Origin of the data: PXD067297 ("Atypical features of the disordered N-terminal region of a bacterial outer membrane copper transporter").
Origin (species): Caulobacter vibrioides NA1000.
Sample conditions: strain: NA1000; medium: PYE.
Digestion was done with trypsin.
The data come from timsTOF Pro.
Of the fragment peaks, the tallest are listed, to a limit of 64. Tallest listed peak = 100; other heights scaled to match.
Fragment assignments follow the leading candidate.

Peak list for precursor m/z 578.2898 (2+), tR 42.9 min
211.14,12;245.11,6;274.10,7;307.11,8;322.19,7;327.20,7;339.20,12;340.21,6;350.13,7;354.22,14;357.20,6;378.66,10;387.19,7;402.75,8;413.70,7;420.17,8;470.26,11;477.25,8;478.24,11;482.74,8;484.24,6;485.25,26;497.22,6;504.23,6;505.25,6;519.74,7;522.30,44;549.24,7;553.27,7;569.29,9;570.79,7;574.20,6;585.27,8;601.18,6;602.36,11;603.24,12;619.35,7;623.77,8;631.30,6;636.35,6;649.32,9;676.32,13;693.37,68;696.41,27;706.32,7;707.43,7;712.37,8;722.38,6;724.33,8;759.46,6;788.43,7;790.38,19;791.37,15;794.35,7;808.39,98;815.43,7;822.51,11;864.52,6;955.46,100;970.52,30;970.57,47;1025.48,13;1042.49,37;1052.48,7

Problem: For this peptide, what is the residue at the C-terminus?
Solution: R, that is, arginine.

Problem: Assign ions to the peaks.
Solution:
- 350.13: int SFD
- 522.30: y4
- 569.29: parent-H2O²⁺
- 636.35: y5
- 693.37: y6
- 790.38: y7-H2O
- 791.37: y7-NH3
- 808.39: y7
- 955.46: y8
- 1042.49: y9

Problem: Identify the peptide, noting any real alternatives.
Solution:
* LSFDGNSLFR, probability 99%

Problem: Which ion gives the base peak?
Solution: At m/z 955.46: y8, corresponding to the last 8 residues (FDGNSLFR), charge 1+.